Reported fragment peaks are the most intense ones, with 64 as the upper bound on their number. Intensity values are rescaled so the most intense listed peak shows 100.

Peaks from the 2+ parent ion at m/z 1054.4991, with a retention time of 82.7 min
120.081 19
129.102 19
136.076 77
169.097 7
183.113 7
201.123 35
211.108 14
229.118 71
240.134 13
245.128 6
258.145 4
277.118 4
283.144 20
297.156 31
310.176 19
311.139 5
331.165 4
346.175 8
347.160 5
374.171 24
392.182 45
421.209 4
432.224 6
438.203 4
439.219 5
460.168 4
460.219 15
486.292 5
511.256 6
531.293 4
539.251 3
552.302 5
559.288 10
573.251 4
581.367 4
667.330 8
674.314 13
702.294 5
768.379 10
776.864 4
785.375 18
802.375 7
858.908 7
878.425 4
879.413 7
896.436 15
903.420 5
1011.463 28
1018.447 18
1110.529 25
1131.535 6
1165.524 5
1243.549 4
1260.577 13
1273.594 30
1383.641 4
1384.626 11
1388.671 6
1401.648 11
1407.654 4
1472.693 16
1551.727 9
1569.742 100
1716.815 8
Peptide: EVYFPAQYVDQTDLEKY
ID confidence: firm, 99%
PTMs: none
Formula: C98H138N20O32
Calculated monoisotopic mass: 2106.9786 Da
Explained intensity: 84%
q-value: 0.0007
Species: Homo sapiens
Observed mass: 2106.984 Da
Annotated peaks: 120.081 [immonium F] | 136.076 [immonium Y] | 169.097 [internal-PA] | 201.123 [a2] | 211.108 [b2-H2O] | 229.118 [b2] | 240.134 [internal-EK-H2O] | 245.128 [internal-FP] | 258.145 [internal-EK] | 283.144 [internal-YF-CO] | 297.156 [internal-PAQ] | 310.176 [y2] | 311.139 [internal-YF] | 374.171 [b3-H2O] | 392.182 [b3] | 421.209 [y3-H2O] | 439.219 [y3] | 460.168 [internal-DQTD] | 460.219 [internal-PAQY] | 511.256 [a4] | 539.251 [b4] | 552.302 [y4] | 559.288 [internal-PAQYV] | 667.330 [y5] | 674.314 [internal-PAQYVD] | 768.379 [y6] | 776.864 [y13-NH3++] | 785.375 [y13++] | 858.908 [y14++] | 878.425 [y7-H2O] | 879.413 [y7-NH3] | 896.436 [y7] | 1011.463 [y8] | 1110.529 [y9] | 1273.594 [y10] | 1383.641 [y11-H2O] | 1384.626 [y11-NH3] | 1401.648 [y11] | 1472.693 [y12] | 1551.727 [y13-H2O] | 1569.742 [y13] | 1716.815 [y14]

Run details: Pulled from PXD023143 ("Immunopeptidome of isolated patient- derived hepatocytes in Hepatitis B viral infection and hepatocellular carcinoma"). The sample was sourced from Homo sapiens. Conditions of this sample: extract: HLA-I bound peptides (immunoprecipitation). No digest: the peptides were measured without adding a protease. How were the spectra acquired? On Orbitrap Fusion Lumos, using HCD.